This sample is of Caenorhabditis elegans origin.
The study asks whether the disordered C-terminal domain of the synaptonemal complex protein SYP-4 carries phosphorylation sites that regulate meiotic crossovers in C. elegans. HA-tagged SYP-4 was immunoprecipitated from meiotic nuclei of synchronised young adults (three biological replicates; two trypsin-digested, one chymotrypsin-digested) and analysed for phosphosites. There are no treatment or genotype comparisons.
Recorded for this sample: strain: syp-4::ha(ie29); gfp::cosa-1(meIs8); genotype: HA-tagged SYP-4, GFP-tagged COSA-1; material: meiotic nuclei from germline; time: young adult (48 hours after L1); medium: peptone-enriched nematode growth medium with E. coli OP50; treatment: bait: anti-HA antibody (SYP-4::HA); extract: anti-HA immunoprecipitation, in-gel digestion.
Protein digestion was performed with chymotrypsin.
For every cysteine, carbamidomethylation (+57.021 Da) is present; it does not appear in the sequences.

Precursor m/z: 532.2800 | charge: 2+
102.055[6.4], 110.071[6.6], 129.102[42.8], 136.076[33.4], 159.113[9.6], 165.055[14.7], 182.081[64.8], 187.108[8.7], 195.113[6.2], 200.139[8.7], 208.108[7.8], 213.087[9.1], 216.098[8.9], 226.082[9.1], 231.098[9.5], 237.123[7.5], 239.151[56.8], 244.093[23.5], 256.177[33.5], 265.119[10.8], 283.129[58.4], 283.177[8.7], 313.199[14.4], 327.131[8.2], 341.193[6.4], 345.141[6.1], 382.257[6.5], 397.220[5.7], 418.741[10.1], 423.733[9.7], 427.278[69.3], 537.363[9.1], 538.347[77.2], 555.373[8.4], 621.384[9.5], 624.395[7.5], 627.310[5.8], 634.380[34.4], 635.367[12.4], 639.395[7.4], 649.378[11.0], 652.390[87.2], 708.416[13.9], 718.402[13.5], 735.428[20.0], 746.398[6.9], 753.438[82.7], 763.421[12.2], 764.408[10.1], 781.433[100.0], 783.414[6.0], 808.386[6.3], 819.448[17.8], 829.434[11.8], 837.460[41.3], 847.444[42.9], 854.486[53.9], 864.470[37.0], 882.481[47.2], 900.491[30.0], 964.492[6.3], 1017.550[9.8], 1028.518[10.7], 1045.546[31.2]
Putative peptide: VRGPKNETY [99%]
Modified residues: none | Calculated monoisotopic mass: 1062.5458 Da | Precursor error: -0.3 ppm | Explained intensity: 64% | Protein match: K Homology domain-containing protein (vgln-1, Q17832) | Organism: Caenorhabditis elegans | Observed mass: 1062.545 Da | Order taken from the database: P4-K5
Explained peaks:
182.081: y1
283.129: y2
808.386: y7
964.492: y8
256.177: b2
313.199: b3
538.347: b5
652.390: b6
781.433: b7
882.481: b8
265.119: y2-H2O
239.151: b2-NH3
634.380: b6-H2O
635.367: b6-NH3
763.421: b7-H2O
764.408: b7-NH3
864.470: b8-H2O
624.395: a6
753.438: a7
854.486: a8
213.087: ET-H2O internal
216.098: NE-CO internal
226.082: NE-H2O internal
231.098: ET internal
244.093: NE internal
283.177: GPK internal
327.131: NET-H2O internal
345.141: NET internal
397.220: GPKN internal
102.055: E immonium
136.076: Y immonium